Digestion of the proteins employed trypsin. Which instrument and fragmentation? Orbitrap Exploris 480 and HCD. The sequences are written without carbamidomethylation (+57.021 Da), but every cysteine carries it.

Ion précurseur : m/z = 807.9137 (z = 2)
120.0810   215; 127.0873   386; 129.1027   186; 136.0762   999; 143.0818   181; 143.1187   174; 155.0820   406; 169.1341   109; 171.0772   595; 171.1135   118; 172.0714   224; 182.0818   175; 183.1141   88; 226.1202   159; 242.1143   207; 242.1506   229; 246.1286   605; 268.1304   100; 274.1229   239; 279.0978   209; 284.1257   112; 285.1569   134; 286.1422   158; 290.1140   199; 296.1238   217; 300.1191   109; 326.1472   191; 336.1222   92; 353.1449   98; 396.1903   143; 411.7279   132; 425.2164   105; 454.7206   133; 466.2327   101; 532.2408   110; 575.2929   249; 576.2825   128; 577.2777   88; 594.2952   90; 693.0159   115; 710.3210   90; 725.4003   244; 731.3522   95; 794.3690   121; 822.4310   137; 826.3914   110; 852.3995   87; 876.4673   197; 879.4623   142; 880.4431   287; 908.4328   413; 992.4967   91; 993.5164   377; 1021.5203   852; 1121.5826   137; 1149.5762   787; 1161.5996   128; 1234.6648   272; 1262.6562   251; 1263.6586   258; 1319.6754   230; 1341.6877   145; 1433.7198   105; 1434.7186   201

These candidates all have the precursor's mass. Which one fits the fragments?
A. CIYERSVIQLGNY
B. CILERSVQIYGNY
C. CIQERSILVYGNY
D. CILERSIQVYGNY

Select A (CIYERSVIQLGNY).

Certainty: high, 90%
Fragment ions: imm(Y) 136.08 | int LG-CO 143.12 | int LG 171.11 | int GN 172.07 | y_1 182.08 | int IQ 242.15 | a_2 246.13 | b_2 274.12 | y_2-NH3 279.10 | int LGN 285.16 | y_2 296.12 | y_3-NH3 336.12 | y_3 353.14 | b_7 2+ 454.72 | y_4 466.23 | b_9 2+ 575.29 | y_5 594.30 | a_7 880.44 | b_7 908.43 | a_8 993.52 | b_8 1021.52 | a_9 1121.58 | b_9 1149.58 | y_10-NH3 1161.60 | a_10 1234.66 | b_10 1262.66 | b_10 isotope 1263.66 | b_11 1319.68 | y_11 1341.69 | b_12 1433.72